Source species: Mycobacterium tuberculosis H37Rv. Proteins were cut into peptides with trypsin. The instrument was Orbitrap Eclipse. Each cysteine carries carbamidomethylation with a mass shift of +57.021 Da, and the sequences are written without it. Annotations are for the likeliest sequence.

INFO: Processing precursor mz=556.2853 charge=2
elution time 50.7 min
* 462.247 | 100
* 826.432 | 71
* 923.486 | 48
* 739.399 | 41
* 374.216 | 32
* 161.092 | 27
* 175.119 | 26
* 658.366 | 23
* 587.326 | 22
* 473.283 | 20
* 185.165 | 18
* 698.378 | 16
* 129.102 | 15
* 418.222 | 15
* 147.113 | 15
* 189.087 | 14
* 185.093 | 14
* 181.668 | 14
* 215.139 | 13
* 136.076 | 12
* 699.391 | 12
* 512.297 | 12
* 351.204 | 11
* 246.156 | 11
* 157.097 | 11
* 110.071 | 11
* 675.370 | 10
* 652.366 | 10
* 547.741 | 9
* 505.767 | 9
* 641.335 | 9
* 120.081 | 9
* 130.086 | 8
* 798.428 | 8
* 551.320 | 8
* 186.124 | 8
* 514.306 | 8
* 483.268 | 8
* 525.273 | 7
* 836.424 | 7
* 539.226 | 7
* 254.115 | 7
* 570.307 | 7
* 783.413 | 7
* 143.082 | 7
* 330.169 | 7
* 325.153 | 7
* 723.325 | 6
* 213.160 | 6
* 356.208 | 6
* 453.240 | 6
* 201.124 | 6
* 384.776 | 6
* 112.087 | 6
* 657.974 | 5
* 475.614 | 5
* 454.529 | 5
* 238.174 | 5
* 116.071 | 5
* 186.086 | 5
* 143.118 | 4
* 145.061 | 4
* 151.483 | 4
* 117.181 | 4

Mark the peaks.
120.081 → Imm-F
129.102 → y1-18
130.086 → y1-17
147.113 → y1
157.097 → internal SP-28
161.092 → a2
185.093 → internal SP
189.087 → b2
201.124 → internal SI
351.204 → y3
453.240 → y9-18^2
462.247 → y9^2
505.767 → y10^2
551.320 → y5
652.366 → y6
739.399 → y7
826.432 → y8
923.486 → y9

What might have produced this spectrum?
TSPSSTSIGFK
Match probability: 99%

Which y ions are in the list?
y1, y3, y5, y6, y7, y8, y9 and y10.

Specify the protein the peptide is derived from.
Putative S-adenosyl-L-methionine-dependent methyltransferase Rv0893c (Rv0893c, P9WFI1), residues 310 to 320.

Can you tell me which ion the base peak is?
The peak at m/z 462.247 is assigned to y9^2, which represents the last 9 residues (PSSTSIGFK), charge 2+.

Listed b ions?
b2.